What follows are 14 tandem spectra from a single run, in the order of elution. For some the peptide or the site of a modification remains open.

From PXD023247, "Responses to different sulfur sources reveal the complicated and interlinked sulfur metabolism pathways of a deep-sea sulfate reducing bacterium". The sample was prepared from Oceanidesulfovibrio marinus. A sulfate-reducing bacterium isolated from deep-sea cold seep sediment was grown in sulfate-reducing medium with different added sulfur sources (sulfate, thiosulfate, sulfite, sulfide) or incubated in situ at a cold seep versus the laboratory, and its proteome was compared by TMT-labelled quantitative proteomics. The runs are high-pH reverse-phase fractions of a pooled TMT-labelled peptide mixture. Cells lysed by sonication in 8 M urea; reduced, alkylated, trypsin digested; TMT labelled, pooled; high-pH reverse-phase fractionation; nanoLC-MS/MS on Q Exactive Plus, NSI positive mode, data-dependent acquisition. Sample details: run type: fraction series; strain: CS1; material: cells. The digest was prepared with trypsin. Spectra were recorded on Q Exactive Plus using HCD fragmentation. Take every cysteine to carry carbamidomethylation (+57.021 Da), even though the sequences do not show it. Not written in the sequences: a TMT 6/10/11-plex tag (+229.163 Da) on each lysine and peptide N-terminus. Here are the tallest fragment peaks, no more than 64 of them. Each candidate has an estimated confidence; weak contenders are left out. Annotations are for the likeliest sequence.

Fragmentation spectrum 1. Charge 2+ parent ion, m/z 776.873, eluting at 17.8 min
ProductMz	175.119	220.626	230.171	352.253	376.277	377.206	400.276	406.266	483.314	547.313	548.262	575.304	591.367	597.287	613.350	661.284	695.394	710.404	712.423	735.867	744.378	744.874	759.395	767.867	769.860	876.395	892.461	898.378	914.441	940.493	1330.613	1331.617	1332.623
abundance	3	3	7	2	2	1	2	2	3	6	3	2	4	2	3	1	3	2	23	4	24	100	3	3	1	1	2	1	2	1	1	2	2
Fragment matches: 376.277 (y1 +K), 591.367 (y3 +SQ), 892.461 (y6 +GED), 377.206 (b1 +M(+15.99)), 661.284 (b3 +FD(+21.98)), 597.287 (b3-CH4SO), 898.378 (b6-CH4SO), 744.874 (prec-CH4SO^2), 767.867 (prec-H2O^2), 230.171 (tag ion)
Possible identities: {"M(+15.99)FDGEDSQK plus a sodium ion in place of a proton (+21.982 Da), site not determined": "40%", "another sequence or form": "60%"}
Precursor neutral mass: 1551.731 Da

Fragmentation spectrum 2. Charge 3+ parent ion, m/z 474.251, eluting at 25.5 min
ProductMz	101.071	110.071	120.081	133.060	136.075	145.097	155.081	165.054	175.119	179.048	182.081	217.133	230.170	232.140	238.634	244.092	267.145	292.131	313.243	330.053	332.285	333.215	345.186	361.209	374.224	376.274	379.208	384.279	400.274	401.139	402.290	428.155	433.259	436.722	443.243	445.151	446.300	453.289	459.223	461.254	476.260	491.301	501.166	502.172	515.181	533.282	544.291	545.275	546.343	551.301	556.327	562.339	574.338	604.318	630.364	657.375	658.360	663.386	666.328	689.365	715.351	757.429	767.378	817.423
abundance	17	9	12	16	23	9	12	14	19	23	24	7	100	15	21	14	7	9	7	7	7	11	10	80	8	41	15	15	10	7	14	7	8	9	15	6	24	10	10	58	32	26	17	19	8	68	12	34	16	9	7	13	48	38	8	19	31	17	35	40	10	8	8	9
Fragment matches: 175.119 (y1 +R), 232.140 (y2 +G), 379.208 (y3 +F), 476.260 (y4 +P), 238.634 (y4^2), 533.282 (y5 +G), 267.145 (y5^2), 604.318 (y6 +A), 374.224 (b2 +GS), 461.254 (b3 +S), 574.338 (b4 +L), 689.365 (b5 +D), 817.423 (b6 +Q), 715.351 (y7-NH3), 443.243 (b3-H2O), 556.327 (b4-H2O), 433.259 (a3), 546.343 (a4), 101.071 (imm. Q), 120.081 (imm. F), 230.170 (tag ion)
Possible identities: {"GSSLDQAGPFGR": "99%"}
Share of listed intensity explained: 45%; Bonds covered: 10 of 11; Source protein: Glutamyl-tRNA(Gln) amidotransferase subunit A (gatA, A0ABX6NMF5); Precursor neutral mass: 1419.731 Da

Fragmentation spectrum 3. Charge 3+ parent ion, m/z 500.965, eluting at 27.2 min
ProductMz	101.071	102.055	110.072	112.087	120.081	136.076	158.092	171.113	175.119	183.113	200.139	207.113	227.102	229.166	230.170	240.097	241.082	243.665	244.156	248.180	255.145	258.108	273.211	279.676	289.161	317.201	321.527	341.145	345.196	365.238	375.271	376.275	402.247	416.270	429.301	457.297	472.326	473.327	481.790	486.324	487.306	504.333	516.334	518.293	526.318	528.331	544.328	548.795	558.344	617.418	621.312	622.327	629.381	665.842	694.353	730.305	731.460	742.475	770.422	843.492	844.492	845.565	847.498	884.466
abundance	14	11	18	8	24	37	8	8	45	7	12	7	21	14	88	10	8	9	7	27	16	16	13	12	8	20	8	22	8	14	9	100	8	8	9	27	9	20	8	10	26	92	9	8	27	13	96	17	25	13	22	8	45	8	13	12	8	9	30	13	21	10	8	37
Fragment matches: 376.275 (y1 +K), 504.333 (y2 +Q), 617.418 (y3 +I), 731.460 (y4 +N), 457.297 (b3 +GGL), 544.328 (b4 +S), 770.422 (b6 +PE), 884.466 (b7 +N), 486.324 (y2-H2O), 487.306 (y2-NH3), 244.156 (y2-NH3^2), 526.318 (b4-H2O), 429.301 (a3), 516.334 (a4), 341.145 (internal-PEN), 101.071 (imm. Q), 102.055 (imm. E), 230.170 (tag ion)
Possible identities: {"GGLSPENIQK": "99%"}
Share of listed intensity explained: 48%; Bonds covered: 6 of 9; Source protein: Elongation factor G (fusA, A0A6P1ZPD8); Precursor neutral mass: 1499.873 Da

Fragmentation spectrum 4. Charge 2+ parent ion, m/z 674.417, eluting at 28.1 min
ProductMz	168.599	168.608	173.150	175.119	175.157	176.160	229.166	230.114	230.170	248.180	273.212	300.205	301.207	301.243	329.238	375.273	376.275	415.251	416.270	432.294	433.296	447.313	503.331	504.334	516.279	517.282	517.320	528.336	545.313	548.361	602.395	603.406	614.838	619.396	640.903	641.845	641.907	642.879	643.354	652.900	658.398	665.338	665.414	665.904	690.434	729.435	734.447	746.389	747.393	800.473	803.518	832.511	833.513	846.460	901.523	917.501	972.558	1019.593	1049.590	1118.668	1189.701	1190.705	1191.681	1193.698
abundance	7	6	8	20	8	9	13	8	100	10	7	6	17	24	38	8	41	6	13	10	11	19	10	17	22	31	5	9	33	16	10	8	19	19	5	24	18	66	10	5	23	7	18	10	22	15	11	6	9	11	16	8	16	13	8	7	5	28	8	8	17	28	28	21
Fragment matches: 376.275 (y1 +K), 447.313 (y2 +A), 548.361 (y3 +T), 619.396 (y4 +A), 690.434 (y5 +A), 803.518 (y6 +I), 1019.593 (y8 +SE), 329.238 (b1 +V), 416.270 (b2 +S), 545.313 (b3 +E), 658.398 (b4 +I), 729.435 (b5 +A), 800.473 (b6 +A), 901.523 (b7 +T), 972.558 (b8 +A), 301.243 (a1), 517.320 (a3), 665.414 (prec-H2O^2), 665.904 (prec-NH3^2), 230.170 (tag ion)
Possible identities: {"VSEIAATAK": "99%"}
Share of listed intensity explained: 44%; Bonds covered: 8 of 8; Precursor neutral mass: 1346.819 Da

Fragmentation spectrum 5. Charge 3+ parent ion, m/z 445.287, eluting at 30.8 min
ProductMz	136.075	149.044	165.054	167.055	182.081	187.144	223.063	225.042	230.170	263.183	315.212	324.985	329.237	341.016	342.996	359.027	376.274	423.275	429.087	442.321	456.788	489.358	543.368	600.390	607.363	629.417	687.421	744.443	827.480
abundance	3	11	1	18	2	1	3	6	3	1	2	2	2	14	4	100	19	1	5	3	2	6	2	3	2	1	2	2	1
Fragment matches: 376.274 (y1 +K), 489.358 (y2 +I), 329.237 (b1 +V), 442.321 (b2 +L), 543.368 (b3 +T), 600.390 (b4 +G), 687.421 (b5 +S), 744.443 (b6 +G), 629.417 (y4-H2O), 315.212 (y4-H2O^2), 827.480 (b7-H2O), 230.170 (tag ion)
Possible identities: {"VLTGSGTIK": "99%"}
Share of listed intensity explained: 21%; Bonds covered: 8 of 8; Source protein: Alpha-hydroxy-acid oxidizing protein (DQK91_06525, A0A6P1ZI89); Precursor neutral mass: 1332.839 Da

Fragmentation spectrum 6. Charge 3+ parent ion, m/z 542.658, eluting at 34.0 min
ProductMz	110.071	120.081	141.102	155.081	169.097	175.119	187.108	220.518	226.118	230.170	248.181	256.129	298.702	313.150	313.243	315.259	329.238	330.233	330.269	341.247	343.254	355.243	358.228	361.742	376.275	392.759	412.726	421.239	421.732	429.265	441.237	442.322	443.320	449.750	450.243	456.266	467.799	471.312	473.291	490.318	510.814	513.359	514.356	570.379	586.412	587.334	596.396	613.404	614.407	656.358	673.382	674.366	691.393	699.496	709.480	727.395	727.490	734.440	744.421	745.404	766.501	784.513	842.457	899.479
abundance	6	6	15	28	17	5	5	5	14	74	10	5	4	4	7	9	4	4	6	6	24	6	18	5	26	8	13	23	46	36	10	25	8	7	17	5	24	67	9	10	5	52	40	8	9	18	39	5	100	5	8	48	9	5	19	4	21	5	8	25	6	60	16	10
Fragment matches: 376.275 (y1 +K), 490.318 (y2 +N), 587.334 (y3 +N(-17.03)), 674.366 (y4 +S), 745.404 (y5 +A), 842.457 (y6 +P), 421.732 (y6^2), 899.479 (y7 +G), 450.243 (y7^2), 343.254 (b1 +I), 442.322 (b2 +V), 513.359 (b3 +A), 614.407 (b4 +T), 727.490 (b5 +I), 784.513 (b6 +G), 473.291 (y2-NH3), 656.358 (y4-H2O), 727.395 (y5-H2O), 412.726 (y6-H2O^2), 441.237 (y7-H2O^2), 596.396 (b4-H2O), 709.480 (b5-H2O), 766.501 (b6-H2O), 315.259 (a1), 586.412 (a4), 699.496 (a5), 141.102 (internal-PA-CO), 155.081 (internal-GP), 169.097 (internal-PA), 226.118 (internal-GPA), 256.129 (internal-PAS), 313.150 (internal-GPAS), 230.170 (tag ion)
Possible identities: {"IVATIGPASN(-17.03)NK": "40%", "IVATIGPASNN(-17.03)K": "35%", "another sequence or form": "25%"}
The peaks do not settle the modification site.
Precursor neutral mass: 1624.952 Da

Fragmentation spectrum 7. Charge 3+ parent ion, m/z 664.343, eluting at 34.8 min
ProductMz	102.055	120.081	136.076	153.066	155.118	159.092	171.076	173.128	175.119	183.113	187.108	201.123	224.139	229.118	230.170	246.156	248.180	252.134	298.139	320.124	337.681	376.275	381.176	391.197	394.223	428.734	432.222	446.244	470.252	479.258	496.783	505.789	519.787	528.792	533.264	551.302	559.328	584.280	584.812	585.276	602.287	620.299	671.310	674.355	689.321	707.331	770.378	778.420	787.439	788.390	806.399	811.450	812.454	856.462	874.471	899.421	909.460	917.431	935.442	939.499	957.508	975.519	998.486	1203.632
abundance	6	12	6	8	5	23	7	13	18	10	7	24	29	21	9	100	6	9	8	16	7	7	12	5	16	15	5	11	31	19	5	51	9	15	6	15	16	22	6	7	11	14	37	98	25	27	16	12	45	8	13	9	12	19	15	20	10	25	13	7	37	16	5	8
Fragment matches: none made
Possible identities: no peptide assigned
Precursor neutral mass: 1990.007 Da

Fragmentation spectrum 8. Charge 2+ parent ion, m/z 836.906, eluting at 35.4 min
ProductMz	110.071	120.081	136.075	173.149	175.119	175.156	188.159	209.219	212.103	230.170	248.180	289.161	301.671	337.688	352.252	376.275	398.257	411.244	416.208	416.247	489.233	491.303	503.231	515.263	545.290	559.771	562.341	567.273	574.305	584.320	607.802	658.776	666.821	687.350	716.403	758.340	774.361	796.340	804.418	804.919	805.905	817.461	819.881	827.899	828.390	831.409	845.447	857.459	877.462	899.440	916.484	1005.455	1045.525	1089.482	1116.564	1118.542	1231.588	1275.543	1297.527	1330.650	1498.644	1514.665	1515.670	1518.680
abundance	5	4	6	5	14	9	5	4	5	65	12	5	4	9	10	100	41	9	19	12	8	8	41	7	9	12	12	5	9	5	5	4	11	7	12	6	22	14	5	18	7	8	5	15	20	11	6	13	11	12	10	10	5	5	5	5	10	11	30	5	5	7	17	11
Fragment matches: 376.275 (y1 +K), 491.303 (y2 +D), 562.341 (y3 +A), 899.440 (y5 +WE(+21.98)), 416.247 (b1 +W), 545.290 (b2 +E), 774.361 (b4 +ND), 1297.527 (b8), 827.899 (prec-H2O^2), 828.390 (prec-NH3^2), 230.170 (tag ion)
Possible identities: {"WENDWEADK plus a sodium ion in place of a proton (+21.982 Da), site not determined": "90%"}
Source protein: Glycoside hydrolase (DQK91_09300, A0A6P1ZKJ4); Precursor neutral mass: 1671.797 Da

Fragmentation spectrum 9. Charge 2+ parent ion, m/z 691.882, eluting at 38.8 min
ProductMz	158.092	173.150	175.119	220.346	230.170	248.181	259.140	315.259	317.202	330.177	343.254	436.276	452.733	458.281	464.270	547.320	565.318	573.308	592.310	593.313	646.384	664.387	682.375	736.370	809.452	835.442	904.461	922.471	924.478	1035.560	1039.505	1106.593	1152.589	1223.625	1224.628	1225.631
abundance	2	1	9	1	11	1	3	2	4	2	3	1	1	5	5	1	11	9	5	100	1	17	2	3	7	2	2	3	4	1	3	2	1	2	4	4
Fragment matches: 175.119 (y1 +R), 547.320 (y5), 646.384 (y6 +V), 809.452 (y7 +Y), 924.478 (y8 +D), 1039.505 (y9 +D), 343.254 (b1 +L), 458.281 (b2 +D), 573.308 (b3 +D), 736.370 (b4 +Y), 835.442 (b5 +V), 922.471 (b6 +S), 1035.560 (b7 +L), 1106.593 (b8 +A), 158.092 (y1-NH3), 259.140 (y2-NH3), 330.177 (y3-NH3), 904.461 (b6-H2O), 315.259 (a1), 682.375 (prec-H2O^2), 230.170 (tag ion)
Possible identities: {"LDDYVSLATR as its M+1 isotope": "99%"}
Share of listed intensity explained: 32%; Bonds covered: 9 of 9; Source protein: Phosphoenolpyruvate synthase (DQK91_06945, A0A6P1ZK04); Precursor neutral mass: 1381.749 Da (M+1 peak)

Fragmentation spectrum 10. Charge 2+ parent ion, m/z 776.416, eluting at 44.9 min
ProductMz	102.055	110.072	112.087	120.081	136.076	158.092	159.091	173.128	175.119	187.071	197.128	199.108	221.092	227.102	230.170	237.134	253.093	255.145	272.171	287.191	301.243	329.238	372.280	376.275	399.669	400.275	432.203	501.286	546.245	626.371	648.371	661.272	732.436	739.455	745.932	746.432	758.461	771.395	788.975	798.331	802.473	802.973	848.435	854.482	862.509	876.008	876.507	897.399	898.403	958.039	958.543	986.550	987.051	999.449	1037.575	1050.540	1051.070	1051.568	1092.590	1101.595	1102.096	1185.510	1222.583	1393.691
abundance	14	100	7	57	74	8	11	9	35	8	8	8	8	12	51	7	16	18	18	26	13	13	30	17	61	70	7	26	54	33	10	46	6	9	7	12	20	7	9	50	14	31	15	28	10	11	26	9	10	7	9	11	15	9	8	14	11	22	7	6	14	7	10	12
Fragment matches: 175.119 (y1 +R), 1050.540 (y8), 1222.583 (y10 +GD), 329.238 (b1 +V), 501.286 (b3 +GD), 848.435 (b6 +EAF), 158.092 (y1-NH3), 301.243 (a1), 102.055 (imm. E), 112.087 (imm. R-NH3), 120.081 (imm. F), 159.091 (imm. W), 230.170 (tag ion)
Possible identities: {"VGDEAFWQTLR as its M+1 isotope": "50%", "another sequence or form": "50%"}
Precursor neutral mass: 1550.817 Da (M+1 peak)

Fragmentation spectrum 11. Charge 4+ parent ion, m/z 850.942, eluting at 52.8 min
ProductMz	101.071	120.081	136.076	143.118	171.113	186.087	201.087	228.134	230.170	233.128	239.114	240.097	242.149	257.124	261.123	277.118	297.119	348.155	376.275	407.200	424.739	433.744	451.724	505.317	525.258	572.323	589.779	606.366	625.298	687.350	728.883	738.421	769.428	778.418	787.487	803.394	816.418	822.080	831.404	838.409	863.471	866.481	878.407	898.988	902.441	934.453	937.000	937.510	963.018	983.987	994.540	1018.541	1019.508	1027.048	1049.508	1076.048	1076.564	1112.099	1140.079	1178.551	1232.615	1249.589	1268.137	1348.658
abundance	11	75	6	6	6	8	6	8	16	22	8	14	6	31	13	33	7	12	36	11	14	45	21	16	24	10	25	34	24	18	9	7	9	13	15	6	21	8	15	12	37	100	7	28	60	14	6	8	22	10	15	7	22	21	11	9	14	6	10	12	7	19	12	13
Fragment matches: none made
Possible identities: none found
Precursor neutral mass: 3399.739 Da

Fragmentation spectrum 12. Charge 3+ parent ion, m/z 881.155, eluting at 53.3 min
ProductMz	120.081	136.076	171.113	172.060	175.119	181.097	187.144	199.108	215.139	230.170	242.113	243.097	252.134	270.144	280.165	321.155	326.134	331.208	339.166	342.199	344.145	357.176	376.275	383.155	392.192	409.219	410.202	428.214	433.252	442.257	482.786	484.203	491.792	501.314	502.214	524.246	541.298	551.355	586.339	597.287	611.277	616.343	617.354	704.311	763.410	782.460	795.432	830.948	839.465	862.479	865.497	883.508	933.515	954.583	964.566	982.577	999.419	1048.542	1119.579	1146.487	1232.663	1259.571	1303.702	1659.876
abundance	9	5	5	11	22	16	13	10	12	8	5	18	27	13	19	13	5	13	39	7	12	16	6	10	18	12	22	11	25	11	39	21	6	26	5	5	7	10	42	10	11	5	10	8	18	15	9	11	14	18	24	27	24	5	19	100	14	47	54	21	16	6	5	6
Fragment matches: 175.119 (y1 +R), 331.208 (y3 +GV), 501.314 (y5 +AV), 616.343 (y6 +D), 763.410 (y7 +F), 862.479 (y8 +V), 933.515 (y9 +A), 1048.542 (y10 +N(+0.98)), 1119.579 (y11 +A), 1232.663 (y12 +I), 1303.702 (y13 +A), 1659.876 (y17), 586.339 (b4), 782.460 (b6 +PV), 883.508 (b7 +T), 982.577 (b8 +V), 865.497 (b7-H2O), 964.566 (b8-H2O), 954.583 (a8), 171.113 (internal-LG), 181.097 (internal-PT-H2O), 199.108 (internal-PT), 252.134 (internal-PTA-H2O), 270.144 (internal-PTA), 357.176 (internal-PTAS), 428.214 (internal-PTASA), 541.298 (internal-PTASAI), 120.081 (imm. F), 230.170 (tag ion)
Possible identities: {"GLGEPVTVPTASAIAN(+0.98)AVFDAVGVR": "99%"}
Share of listed intensity explained: 57%; Bonds covered: 15 of 24; Precursor neutral mass: 2640.443 Da

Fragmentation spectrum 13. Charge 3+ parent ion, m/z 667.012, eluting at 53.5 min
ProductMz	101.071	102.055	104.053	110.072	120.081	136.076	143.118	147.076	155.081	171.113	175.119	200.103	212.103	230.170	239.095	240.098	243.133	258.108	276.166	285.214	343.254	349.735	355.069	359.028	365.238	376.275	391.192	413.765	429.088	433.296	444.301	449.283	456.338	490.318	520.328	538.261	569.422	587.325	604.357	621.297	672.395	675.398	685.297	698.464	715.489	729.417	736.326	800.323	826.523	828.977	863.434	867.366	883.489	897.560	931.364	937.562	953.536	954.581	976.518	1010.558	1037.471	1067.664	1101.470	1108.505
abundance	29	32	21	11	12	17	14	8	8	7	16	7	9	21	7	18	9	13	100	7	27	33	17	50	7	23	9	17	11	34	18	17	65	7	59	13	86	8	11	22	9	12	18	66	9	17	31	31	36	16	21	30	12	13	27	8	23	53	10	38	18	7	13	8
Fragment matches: 175.119 (y1 +R), 276.166 (y2 +T), 391.192 (y3 +D), 538.261 (y4 +F), 685.297 (y5 +M(+15.99)), 800.323 (y6 +D), 931.364 (y7 +M), 1101.470 (y9 +GL), 343.254 (b1 +L), 456.338 (b2 +I), 569.422 (b3 +L), 698.464 (b4 +E), 826.523 (b5 +Q), 897.560 (b6 +A), 954.581 (b7 +G), 1067.664 (b8 +L), 621.297 (y5-CH4SO), 736.326 (y6-CH4SO), 867.366 (y7-CH4SO), 1037.471 (y9-CH4SO), 1108.505 (y10-CH4SO), 937.562 (b7-NH3), 143.118 (internal-GL-CO), 171.113 (internal-GL), 200.103 (internal-QA), 240.098 (internal-EQ-H2O), 243.133 (internal-LE), 258.108 (internal-EQ), 101.071 (imm. Q), 102.055 (imm. E), 104.053 (imm. M), 120.081 (imm. F), 230.170 (tag ion)
Possible identities: {"LILEQAGLMDM(+15.99)FDTR as its M+1 isotope": "99%"}
Share of listed intensity explained: 62%; Bonds covered: 14 of 14; Source protein: Beta-phosphoglucomutase (DQK91_13155, A0A6P1ZF19); Precursor neutral mass: 1998.014 Da (M+1 peak)

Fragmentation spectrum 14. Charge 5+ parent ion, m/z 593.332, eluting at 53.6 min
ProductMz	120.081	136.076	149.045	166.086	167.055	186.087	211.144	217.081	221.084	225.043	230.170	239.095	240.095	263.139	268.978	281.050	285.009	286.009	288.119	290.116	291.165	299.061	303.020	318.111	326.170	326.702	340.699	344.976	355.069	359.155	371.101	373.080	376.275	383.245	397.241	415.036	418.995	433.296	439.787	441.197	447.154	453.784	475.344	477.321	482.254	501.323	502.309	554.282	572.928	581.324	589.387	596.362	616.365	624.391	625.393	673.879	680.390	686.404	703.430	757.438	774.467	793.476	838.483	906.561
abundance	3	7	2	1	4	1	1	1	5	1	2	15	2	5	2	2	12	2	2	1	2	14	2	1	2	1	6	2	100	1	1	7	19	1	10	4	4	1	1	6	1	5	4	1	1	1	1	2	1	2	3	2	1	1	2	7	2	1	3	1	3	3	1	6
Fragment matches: 376.275 (y1 +K), 475.344 (y2 +V), 589.387 (y3 +N), 703.430 (y4 +N), 774.467 (y5 +A), 482.254 (b2 +N(+0.98)H), 581.324 (b3 +V), 291.165 (b3^2), 680.390 (b4 +V), 340.699 (b4^2), 793.476 (b5 +I), 397.241 (b5^2), 906.561 (b6 +L), 453.784 (b6^2), 502.309 (b7^2 +P), 616.365 (b9^2 +LD), 673.879 (b10^2 +D), 686.404 (y4-NH3), 757.438 (y5-NH3), 288.119 (internal-ASE), 326.170 (internal-PLD), 359.155 (internal-AASE), 441.197 (internal-PLDD), 554.282 (internal-PLDDL), 230.170 (tag ion)
Possible identities: {"N(+0.98)HVVILPLDDLSNAASEAVANNVK": "95%"}
Share of listed intensity explained: 30%; Bonds covered: 13 of 23; Source protein: D-galactarate dehydratase (DQK91_14340, A0A6P1ZDD1); Precursor neutral mass: 2961.624 Da